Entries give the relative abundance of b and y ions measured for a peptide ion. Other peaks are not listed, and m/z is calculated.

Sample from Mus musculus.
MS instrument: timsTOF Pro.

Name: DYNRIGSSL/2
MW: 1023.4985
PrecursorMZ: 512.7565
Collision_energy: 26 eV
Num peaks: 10
306.166 42 y3
476.271 44 y5
549.242 100 b4
632.373 32 y6
662.326 82 b5
719.347 34 b6
746.416 81 y7
806.379 51 b7
893.411 47 b8
909.479 26 y8

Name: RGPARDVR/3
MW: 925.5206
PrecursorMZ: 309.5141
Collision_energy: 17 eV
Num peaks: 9
308.680 21 y5(2+)
327.178 100 b6(2+)
357.206 67 y6(2+)
376.712 68 b7(2+)
382.220 49 b4
385.717 50 y7(2+)
389.214 92 y3
545.315 46 y4
713.405 41 y6

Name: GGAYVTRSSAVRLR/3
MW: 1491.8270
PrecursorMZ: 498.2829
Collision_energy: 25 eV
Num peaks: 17
349.151 100 b4
394.741 97 y7(2+)
444.304 37 y3
448.219 69 b5
523.315 41 y9(2+)
543.373 53 y4
572.849 63 y10(2+)
603.323 50 b12(2+)
614.410 72 y5
654.381 76 y11(2+)
659.865 50 b13(2+)
689.899 59 y12(2+)
701.442 29 y6
705.368 34 b7
788.474 9 y7
950.469 45 b10
1049.537 21 b11

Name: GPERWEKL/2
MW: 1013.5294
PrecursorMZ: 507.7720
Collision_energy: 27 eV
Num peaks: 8
389.239 34 y3
440.225 60 b4
575.319 36 y4
626.305 63 b5
731.420 33 y5
755.347 100 b6
860.462 32 y6
883.442 36 b7

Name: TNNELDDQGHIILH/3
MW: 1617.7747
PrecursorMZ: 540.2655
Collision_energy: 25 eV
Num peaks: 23
316.698 59 y5(2+)
330.141 28 b3
345.208 76 y6(2+)
382.245 25 y3
409.238 59 y7(2+)
459.183 77 b4
466.751 44 y8(2+)
495.329 60 y4
524.265 45 y9(2+)
562.734 29 b10(2+)
572.267 31 b5
580.807 62 y10(2+)
619.276 44 b11(2+)
632.388 18 y5
645.328 89 y11(2+)
675.818 14 b12(2+)
689.409 34 y6
702.349 100 y12(2+)
759.371 28 y13(2+)
802.321 22 b7
817.468 11 y7
932.495 32 y8
1047.522 34 y9